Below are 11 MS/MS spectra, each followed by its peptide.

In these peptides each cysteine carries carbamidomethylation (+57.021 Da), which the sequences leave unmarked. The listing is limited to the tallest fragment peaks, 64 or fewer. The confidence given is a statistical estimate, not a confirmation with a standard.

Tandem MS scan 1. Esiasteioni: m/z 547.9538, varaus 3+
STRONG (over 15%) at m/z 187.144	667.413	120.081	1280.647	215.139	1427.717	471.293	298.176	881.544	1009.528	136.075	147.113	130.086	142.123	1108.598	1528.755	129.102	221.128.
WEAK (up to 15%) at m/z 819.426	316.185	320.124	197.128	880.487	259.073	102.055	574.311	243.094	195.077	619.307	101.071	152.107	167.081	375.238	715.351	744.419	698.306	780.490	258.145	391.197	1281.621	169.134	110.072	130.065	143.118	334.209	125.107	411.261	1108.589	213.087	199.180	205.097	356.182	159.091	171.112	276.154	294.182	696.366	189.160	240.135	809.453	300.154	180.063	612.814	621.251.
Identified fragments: y1 147.113 | y2 276.154 | y5 696.366 | y6 809.453 | y7 880.487 | y8 1009.528 | y9 1108.598 | y11 1280.647 | y12 1427.717 | y13 1528.755 | b2 215.139 | y1-H2O 129.102 | y1-NH3 130.086 | y2-H2O 258.145 | b2-H2O 197.128 | a2 187.144 | a3 334.209 | int(FG) 205.097 | int(VEA) 300.154 | int(FGD) 320.124 | imm(E) 102.055 | imm(F) 120.081 | imm(Y) 136.075
Leading candidate: LTFGDVEALRTYEK
Match probability: 99%
Modifications: none
Chemical formula: C74H116N18O24
Calculated monoisotopic mass: 1640.8410 Da
Mass error: -0.9 ppm
Share of listed intensity explained: 55%
Taxon: Danio rerio

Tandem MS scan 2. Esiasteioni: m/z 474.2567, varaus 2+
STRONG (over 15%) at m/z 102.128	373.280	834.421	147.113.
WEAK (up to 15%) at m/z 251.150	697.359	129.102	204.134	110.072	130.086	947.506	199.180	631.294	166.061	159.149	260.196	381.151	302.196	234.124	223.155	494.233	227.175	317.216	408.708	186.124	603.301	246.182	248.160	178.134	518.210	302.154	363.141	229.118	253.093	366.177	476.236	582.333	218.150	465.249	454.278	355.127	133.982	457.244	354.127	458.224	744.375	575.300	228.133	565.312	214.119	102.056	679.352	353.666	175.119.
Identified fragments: y1 147.113 | y2 204.134 | y3 317.216 | y4 454.278 | y5 582.333 | y6 697.359 | y7 834.421 | b2 251.150 | b3 366.177 | b4 494.233 | b5 631.294 | b6 744.375 | y1-H2O 129.102 | y1-NH3 130.086 | y2-H2O 186.124 | y5-NH3 565.312 | y6-H2O 679.352 | y7-H2O++ 408.708 | a2 223.155 | a5 603.301 | precursor-H2O++ 465.249 | precursor 947.506 | int(HDQ) 381.151 | int(HDQH) 518.210 | imm(H) 110.072
Leading candidate: LHDQHLGK
Match probability: 99%
Modifications: none
Chemical formula: C41H66N14O12
Calculated monoisotopic mass: 946.4985 Da
Mass error: +0.4 ppm
Share of listed intensity explained: 44%

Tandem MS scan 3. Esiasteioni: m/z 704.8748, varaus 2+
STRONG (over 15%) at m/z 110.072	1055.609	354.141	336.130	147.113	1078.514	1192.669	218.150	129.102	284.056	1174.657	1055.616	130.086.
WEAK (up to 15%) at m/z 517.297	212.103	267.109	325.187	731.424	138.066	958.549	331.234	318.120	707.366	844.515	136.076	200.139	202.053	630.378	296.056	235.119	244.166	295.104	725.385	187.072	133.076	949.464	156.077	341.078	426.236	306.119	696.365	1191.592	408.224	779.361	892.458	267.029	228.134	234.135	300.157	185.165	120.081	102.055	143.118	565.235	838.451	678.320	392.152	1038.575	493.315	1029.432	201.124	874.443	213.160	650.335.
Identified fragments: y1 147.113 | y2 218.150 | y3 331.234 | y5 517.297 | y6 630.378 | y7 731.424 | y8 844.515 | y9 958.549 | y10 1055.609 | y11 1192.669 | b3 354.141 | b5 565.235 | b6 678.320 | b7 779.361 | b8 892.458 | b9 949.464 | b10 1078.514 | b11 1191.592 | y1-H2O 129.102 | y1-NH3 130.086 | y2-H2O 200.139 | y2-NH3 201.124 | y10-NH3 1038.575 | y11-H2O 1174.657 | b3-H2O 336.130 | b8-H2O 874.443 | precursor-NH3++ 696.365 | int(GE) 187.072 | int(PN) 212.103 | int(NL) 228.134 | int(HP) 235.119 | int(EH) 267.109 | int(IGE) 300.157 | int(PNL) 325.187 | int(PNLT) 426.236 | imm(E) 102.055 | imm(H) 110.072
Leading candidate: SEHPNLTIGEIAK
Match probability: 99%
Modifications: none
Chemical formula: C61H101N17O21
Calculated monoisotopic mass: 1407.7358 Da
Mass error: -0.5 ppm
Share of listed intensity explained: 80%
Taxon: Danio rerio

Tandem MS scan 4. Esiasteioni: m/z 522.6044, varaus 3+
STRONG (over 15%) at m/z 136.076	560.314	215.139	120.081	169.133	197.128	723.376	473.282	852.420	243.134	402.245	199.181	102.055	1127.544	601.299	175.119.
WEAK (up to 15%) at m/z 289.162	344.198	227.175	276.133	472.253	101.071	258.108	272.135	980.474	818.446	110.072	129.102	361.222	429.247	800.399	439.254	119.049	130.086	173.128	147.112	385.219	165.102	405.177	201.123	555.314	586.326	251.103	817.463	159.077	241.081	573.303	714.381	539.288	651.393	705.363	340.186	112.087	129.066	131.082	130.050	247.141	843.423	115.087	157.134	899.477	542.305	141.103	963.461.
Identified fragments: y1 175.119 | y2 289.162 | y3 402.245 | y4 473.282 | y5 560.314 | y6 723.376 | y7 852.420 | y8 980.474 | y9 1127.544 | b2 243.134 | b3 340.186 | b4 439.254 | b5 586.326 | b6 714.381 | b7 843.423 | y2-NH3 272.135 | y3-NH3 385.219 | y5-H2O 542.305 | y6-H2O 705.363 | a2 215.139 | int(SA-CO) 131.082 | int(SA) 159.077 | int(PV-CO) 169.133 | int(PV) 197.128 | int(YS) 251.103 | int(QE) 258.108 | int(FQ) 276.133 | int(PVF) 344.198 | int(FQE) 405.177 | int(PVFQ) 472.253 | int(PVFQE) 601.299 | imm(Q) 101.071 | imm(E) 102.055 | imm(R-NH3) 112.087 | imm(F) 120.081 | imm(Y) 136.076
Leading candidate: LEPVFQEYSALNR
Match probability: 99%
Modifications: none
Chemical formula: C71H108N18O22
Calculated monoisotopic mass: 1564.7886 Da
Mass error: +1.8 ppm
Share of listed intensity explained: 85%
Taxon: Danio rerio

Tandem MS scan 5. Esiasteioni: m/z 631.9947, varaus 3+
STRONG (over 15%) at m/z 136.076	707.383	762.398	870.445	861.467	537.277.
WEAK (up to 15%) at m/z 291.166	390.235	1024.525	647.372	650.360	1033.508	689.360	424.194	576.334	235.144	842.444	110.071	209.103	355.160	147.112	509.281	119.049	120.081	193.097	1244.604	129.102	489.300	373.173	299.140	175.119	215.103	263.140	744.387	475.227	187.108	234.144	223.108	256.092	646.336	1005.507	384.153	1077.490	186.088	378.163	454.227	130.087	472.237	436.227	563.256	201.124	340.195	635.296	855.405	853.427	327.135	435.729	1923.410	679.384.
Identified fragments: y1 147.112 | y2 234.144 | y3 291.166 | y4 390.235 | y5 489.300 | y6 576.334 | y7 647.372 | y8 762.398 | y9 861.467 | y10 1024.525 | y12 1244.604 | b2 209.103 | b4 424.194 | b5 537.277 | b6 650.360 | b7 707.383 | b8 870.445 | b8++ 435.729 | b9 1033.508 | y1-H2O 129.102 | y1-NH3 130.087 | y4-NH3++ 187.108 | y8-H2O 744.387 | a5 509.281 | a7 679.384 | a8 842.444 | a9 1005.507 | int(VD) 215.103 | int(YV-CO) 235.144 | int(YV) 263.140 | int(YY-CO) 299.140 | int(YY) 327.135 | int(VDAS) 373.173 | int(YVD) 378.163 | int(GYY) 384.153 | imm(H) 110.071 | imm(Y) 136.076
Leading candidate: HATNLLGYYVDASVVGSK
Match probability: 99%
Modifications: none
Chemical formula: C85H132N22O27
Calculated monoisotopic mass: 1892.9632 Da
Mass error: -0.5 ppm
Share of listed intensity explained: 88%
Taxon: Danio rerio

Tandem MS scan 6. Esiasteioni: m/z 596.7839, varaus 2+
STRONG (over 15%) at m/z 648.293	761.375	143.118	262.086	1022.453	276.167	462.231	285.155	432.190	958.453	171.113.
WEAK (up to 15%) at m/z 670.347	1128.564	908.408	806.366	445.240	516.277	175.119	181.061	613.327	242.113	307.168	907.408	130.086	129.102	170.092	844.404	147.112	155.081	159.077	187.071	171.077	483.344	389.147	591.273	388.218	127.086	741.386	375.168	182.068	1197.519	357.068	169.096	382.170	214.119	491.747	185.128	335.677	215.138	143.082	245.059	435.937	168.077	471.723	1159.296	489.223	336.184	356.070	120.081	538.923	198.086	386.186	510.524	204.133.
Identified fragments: y1 175.119 | y2 276.167 | y4 462.231 | y5 591.273 | y6 648.293 | y7 761.375 | y8 908.408 | y9 1022.453 | b2 171.113 | b3 285.155 | b4 432.190 | y9-CH4SO 958.453 | a2 143.118 | int(GE-CO) 159.077 | int(GE) 187.071 | int(VN) 214.119 | int(NM[Oxidation]) 262.086 | int(NM[Oxidation]I) 375.168
Leading candidate: AVNM[Oxidation]IGEGETR
Match probability: 99%
Modifications: oxidation on M4
Chemical formula: C47H81N15O19S
Calculated monoisotopic mass: 1191.5554 Da
Mass error: -1.8 ppm
Share of listed intensity explained: 65%
Taxon: Danio rerio

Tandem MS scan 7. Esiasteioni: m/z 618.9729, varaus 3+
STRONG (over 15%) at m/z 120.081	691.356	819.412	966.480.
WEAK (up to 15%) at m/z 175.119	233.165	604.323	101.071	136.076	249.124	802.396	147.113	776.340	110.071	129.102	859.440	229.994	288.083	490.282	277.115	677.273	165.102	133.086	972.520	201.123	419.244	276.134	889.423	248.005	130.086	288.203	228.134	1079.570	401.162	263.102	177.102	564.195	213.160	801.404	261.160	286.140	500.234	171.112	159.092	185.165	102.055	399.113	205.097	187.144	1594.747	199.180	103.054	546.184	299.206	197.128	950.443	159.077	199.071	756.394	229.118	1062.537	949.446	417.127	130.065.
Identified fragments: y1 175.119 | y2 288.203 | y3 419.244 | y4 490.282 | y5 604.323 | y6 691.356 | y7 819.412 | y8 966.480 | y9 1079.570 | b2 277.115 | b5 564.195 | b6 677.273 | b7 776.340 | b8 889.423 | y7-H2O 801.404 | y7-NH3 802.396 | y8-NH3 949.446 | y9-NH3 1062.537 | b5-H2O 546.184 | a2 249.124 | int(LV-CO) 185.165 | int(DL-CO) 201.123 | int(LV) 213.160 | int(DL) 229.118 | int(LF-CO) 233.165 | int(LF) 261.160 | int(FQ) 276.134 | int(GDL) 286.140 | int(DGD) 288.083 | int(EDGD) 417.127 | imm(Q) 101.071 | imm(E) 102.055 | imm(F) 120.081 | y8-NH3 iso1 950.443
Leading candidate: FEDGDLVLFQSNAMLR
Match probability: 99%
Modifications: none
Chemical formula: C82H127N21O26S
Calculated monoisotopic mass: 1853.8982 Da
Mass error: -0.7 ppm
Share of listed intensity explained: 73%
Taxon: Danio rerio

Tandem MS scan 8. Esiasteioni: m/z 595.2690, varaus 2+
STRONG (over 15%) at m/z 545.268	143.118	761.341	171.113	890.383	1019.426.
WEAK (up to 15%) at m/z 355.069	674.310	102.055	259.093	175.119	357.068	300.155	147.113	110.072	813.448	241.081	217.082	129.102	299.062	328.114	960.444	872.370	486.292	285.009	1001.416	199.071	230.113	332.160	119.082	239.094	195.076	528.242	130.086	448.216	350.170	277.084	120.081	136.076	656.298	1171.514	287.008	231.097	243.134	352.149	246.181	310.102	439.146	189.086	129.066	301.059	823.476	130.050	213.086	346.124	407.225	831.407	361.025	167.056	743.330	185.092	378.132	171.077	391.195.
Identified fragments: y1 175.119 | y3 391.195 | y4 448.216 | y5 545.268 | y6 674.310 | y7 761.341 | y8 890.383 | y9 1019.426 | b2 171.113 | b3 300.155 | y5-NH3 528.242 | y6-H2O 656.298 | y7-H2O 743.330 | y8-H2O 872.370 | y9-H2O 1001.416 | a2 143.118 | int(ES-CO) 189.086 | int(ES-H2O) 199.071 | int(ES) 217.082 | int(EE-CO) 231.097 | int(EE-H2O) 241.081 | int(LE) 243.134 | int(EE) 259.093 | int(EES-H2O) 328.114 | int(EES) 346.124 | imm(E) 102.055
Leading candidate: GLEESEPGSER
Match probability: 99%
Modifications: none
Chemical formula: C47H76N14O22
Calculated monoisotopic mass: 1188.5259 Da
Mass error: -2.0 ppm
Share of listed intensity explained: 72%
Taxon: Danio rerio

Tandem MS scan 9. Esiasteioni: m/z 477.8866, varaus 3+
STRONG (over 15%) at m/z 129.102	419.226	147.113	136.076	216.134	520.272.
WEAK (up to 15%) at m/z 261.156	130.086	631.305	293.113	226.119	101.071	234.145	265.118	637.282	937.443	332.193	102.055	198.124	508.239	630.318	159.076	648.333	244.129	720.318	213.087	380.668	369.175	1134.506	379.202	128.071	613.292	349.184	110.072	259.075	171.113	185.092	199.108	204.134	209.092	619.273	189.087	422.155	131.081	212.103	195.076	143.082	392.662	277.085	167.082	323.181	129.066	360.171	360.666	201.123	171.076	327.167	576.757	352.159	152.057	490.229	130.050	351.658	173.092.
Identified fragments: y1 147.113 | y2 261.156 | y2++ 131.081 | y3 332.193 | y4 419.226 | y5 520.272 | y6 648.333 | b2 216.134 | b3 379.202 | b4 508.239 | b5 637.282 | b6++ 392.662 | y1-H2O 129.102 | y1-NH3 130.086 | y2-NH3 244.129 | y6-H2O 630.318 | y6-NH3 631.305 | b2-H2O 198.124 | b2-NH3 199.108 | b4-H2O 490.229 | b5-H2O 619.273 | b6-CH4SO 720.318 | int(SA) 159.076 | int(TS-H2O) 171.076 | int(TS) 189.087 | int(EM[Oxidation]-H2O) 259.075 | int(YE-CO) 265.118 | int(EM[Oxidation]) 277.085 | int(YE) 293.113 | int(YEE) 422.155 | imm(Q) 101.071 | imm(E) 102.055 | imm(Y) 136.076
Leading candidate: SKYEEM[Oxidation]QTSANK
Match probability: 99%
Modifications: oxidation on M6
Chemical formula: C58H94N16O24S
Calculated monoisotopic mass: 1430.6348 Da
Mass error: +2.2 ppm
Share of listed intensity explained: 78%
Taxon: Danio rerio

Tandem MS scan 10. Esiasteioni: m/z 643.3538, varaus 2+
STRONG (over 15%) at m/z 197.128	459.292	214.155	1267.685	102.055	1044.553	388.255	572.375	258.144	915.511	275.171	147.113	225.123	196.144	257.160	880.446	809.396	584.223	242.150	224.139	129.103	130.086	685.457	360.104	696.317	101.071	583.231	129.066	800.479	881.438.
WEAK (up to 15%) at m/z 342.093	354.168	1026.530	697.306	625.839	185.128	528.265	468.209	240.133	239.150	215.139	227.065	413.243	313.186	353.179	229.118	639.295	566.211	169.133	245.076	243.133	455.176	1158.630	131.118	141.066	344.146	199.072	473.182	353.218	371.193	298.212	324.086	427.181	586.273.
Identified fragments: y1 147.113 | y2 275.171 | y3 388.255 | y4 459.292 | y5 572.375 | y6 685.457 | y7 800.479 | y8 915.511 | y9 1044.553 | b2 242.150 | b3 371.193 | y1-H2O 129.103 | y1-NH3 130.086 | y2-H2O 257.160 | y2-NH3 258.144 | b2-H2O 224.139 | b2-NH3 225.123 | b3-H2O 353.179 | b3-NH3 354.168 | b4-H2O 468.209 | b5-H2O 583.231 | b5-NH3 584.223 | b6-H2O 696.317 | b6-NH3 697.306 | b7-H2O 809.396 | b8-H2O 880.446 | a1 101.071 | a2 214.155 | int(LA) 185.128 | int(LE-CO) 215.139 | int(ED-H2O) 227.065 | int(DL) 229.118 | int(LE) 243.133 | int(ED) 245.076 | int(LLA) 298.212 | int(ALQ) 313.186 | int(EDD-H2O) 342.093 | int(DDL) 344.146 | int(EDD) 360.104 | imm(E) 102.055
Leading candidate: QLEDDLLALQK
Match probability: 99%
Modifications: none
Chemical formula: C56H96N14O20
Calculated monoisotopic mass: 1284.6925 Da
Mass error: +0.4 ppm
Share of listed intensity explained: 73%
Taxon: Danio rerio

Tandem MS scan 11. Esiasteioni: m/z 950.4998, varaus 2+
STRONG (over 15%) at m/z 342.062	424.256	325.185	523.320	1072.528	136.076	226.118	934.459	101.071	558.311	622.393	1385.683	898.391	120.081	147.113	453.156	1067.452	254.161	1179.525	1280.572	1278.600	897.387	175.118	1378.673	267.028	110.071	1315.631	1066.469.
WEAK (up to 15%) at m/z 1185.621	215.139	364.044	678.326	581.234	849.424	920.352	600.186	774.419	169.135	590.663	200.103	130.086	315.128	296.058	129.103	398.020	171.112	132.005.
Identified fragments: y1 147.113 | y6 678.326 | y10 1066.469 | y11 1179.525 | y12 1278.600 | b3 325.185 | b4 424.256 | b5 523.320 | b6 622.393 | y1-H2O 129.103 | y1-NH3 130.086 | a2 169.135 | imm(Q) 101.071
Leading candidate: VPQVVVVITDGDSTDDIK
Match probability: 90%
Modifications: none
Chemical formula: C82H138N20O31
Calculated monoisotopic mass: 1898.9837 Da
Mass error: +0.7 ppm
Share of listed intensity explained: 35%
Taxon: Danio rerio

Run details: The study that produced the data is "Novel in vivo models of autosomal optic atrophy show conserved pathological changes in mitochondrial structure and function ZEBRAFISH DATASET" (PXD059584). Sample organism: Danio rerio. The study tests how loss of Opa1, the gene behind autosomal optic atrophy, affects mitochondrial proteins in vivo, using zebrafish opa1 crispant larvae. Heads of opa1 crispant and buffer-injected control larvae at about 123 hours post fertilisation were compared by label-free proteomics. Protein digestion was performed with trypsin. The measurements were made on Q Exactive. Fragment m/z values are singly charged equivalents where a charge could be assigned, and as recorded otherwise.